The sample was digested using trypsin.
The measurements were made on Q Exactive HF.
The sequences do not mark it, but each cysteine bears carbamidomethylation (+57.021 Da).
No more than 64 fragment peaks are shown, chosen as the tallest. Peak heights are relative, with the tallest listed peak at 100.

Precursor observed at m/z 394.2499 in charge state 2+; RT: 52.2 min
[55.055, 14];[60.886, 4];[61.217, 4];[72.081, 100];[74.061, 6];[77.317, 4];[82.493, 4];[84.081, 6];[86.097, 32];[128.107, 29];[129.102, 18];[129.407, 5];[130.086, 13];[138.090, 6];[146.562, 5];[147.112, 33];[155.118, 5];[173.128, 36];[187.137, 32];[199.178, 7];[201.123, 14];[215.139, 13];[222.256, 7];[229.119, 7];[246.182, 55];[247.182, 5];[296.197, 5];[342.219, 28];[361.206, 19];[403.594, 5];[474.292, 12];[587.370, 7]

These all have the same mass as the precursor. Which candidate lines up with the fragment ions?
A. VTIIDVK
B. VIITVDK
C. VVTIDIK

Choose A, VTIIDVK. How many b and y ions does each candidate match? 6 for A, 2 for B and 1 for C.

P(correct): 99%
Peak annotations: 72.081 -> imm V | 74.061 -> imm T | 84.081 -> imm K-NH3 | 86.097 -> imm L/I | 129.102 -> y1-H2O | 130.086 -> y1-NH3 | 147.112 -> y1 | 173.128 -> a2 | 201.123 -> b2 | 215.139 -> internal TI | 229.119 -> internal ID | 246.182 -> y2 | 296.197 -> b3-H2O | 361.206 -> y3 | 474.292 -> y4 | 587.370 -> y5